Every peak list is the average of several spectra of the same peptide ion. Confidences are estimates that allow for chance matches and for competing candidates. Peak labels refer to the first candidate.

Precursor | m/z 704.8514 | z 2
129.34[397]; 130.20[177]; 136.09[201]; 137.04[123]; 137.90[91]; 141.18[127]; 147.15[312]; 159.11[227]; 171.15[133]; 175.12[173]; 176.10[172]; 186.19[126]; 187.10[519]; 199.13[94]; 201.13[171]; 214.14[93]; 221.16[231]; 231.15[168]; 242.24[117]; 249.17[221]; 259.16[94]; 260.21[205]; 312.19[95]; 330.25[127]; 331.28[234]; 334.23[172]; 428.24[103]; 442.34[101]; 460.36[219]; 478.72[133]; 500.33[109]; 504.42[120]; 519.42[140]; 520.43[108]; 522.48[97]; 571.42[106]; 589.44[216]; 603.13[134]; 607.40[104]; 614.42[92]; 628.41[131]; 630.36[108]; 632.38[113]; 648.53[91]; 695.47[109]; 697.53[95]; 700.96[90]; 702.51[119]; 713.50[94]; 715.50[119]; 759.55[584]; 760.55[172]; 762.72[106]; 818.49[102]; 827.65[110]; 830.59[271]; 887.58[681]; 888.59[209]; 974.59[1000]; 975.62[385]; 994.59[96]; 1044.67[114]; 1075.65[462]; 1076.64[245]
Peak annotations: 147.15 is y1, 159.11 is a2, 187.10 is b2, 242.24 is y2-H2O, 260.21 is y2, 331.28 is y3, 334.23 is b3, 442.34 is y4-H2O, 460.36 is y4, 571.42 is y5-H2O, 589.44 is y5, 632.38 is b7-H2O, 702.51 is y6, 759.55 is y7, 760.55 is y7 13C, 830.59 is y8, 887.58 is y9, 888.59 is y9 13C, 974.59 is y10, 975.62 is y10 13C, 1075.65 is y11, 1076.64 is y11 13C
Best hit: GEFTSGAGLEEAIK (very high, 99%)
Molecular formula: C61H97N15O23; Calculated monoisotopic mass: 1407.6882 Da; Explained intensity: 55%; Cleavages seen: 12 of 13; Order taken from the database: G1-E2

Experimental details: Sample source (organism): Zea mays. How were the ions fragmented? By HCD. The fragment scans are low resolution (about ±0.5 m/z).